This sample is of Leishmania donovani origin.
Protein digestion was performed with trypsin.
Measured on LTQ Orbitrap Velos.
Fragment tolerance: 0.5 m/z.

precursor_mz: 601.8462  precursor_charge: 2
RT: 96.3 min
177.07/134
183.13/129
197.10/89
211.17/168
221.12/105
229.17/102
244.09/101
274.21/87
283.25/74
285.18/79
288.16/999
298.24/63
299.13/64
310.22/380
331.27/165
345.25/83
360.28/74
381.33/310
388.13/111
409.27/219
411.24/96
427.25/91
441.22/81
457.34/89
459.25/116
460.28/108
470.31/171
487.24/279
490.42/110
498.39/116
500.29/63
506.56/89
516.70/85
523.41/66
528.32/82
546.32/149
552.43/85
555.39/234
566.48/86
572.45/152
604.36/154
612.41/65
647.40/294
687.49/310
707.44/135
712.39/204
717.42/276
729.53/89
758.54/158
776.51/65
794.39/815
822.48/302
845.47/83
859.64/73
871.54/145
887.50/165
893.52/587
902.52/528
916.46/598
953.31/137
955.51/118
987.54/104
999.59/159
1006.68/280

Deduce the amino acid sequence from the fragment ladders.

For precursor m/z 601.8462 and charge 2+: neutral mass 1201.678 Da.

y series | from C-terminus | start H2O + H+ (19.018):
y2 244.09: +225.07 = a gap (could be K/Q + P, in either order)
y3 331.27: +87.18 = S
y4 388.13: +56.86 = G
y5 459.25: +71.12 = A
y6 546.32: +87.07 = S
y7 647.40: +101.08 = T
y8 794.39: +146.99 = F
y9 893.52: +99.13 = V
y10 1006.68: +113.16 = L/I
Beyond the last y ion, up to the whole peptide (MH+): 196.01 = a gap (could be P + V, in either order)

Beginning at a proton (1.007), read the b ions from the N-terminus:
b2 197.10: +196.09 = a gap (could be P + V, in either order)
b3 310.22: +113.12 = L/I
b4 409.27: +99.05 = V

Combined: (196.09 Da)LVFTSAGS(225.07 Da). These steps give only the mass of each gap. Read L as L or I.

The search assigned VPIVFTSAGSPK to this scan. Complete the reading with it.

The gap of 196.09 is VP, calculated 196.121.
The gap of 225.07 is PK, calculated 225.148.
The whole peptide comes to 1201.671 Da, against 1201.678 measured.

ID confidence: 99%
Fragment annotation:
b2 197.10
y2 244.09
b3 310.22
y3 331.27
a4 381.33
y4 388.13
b4 409.27
y5 459.25
y6-H2O or a5 528.32
y6 546.32
y11(2+) 552.43
y7 647.40
y8-H2O 776.51
y8 794.39
y9 893.52
y10 1006.68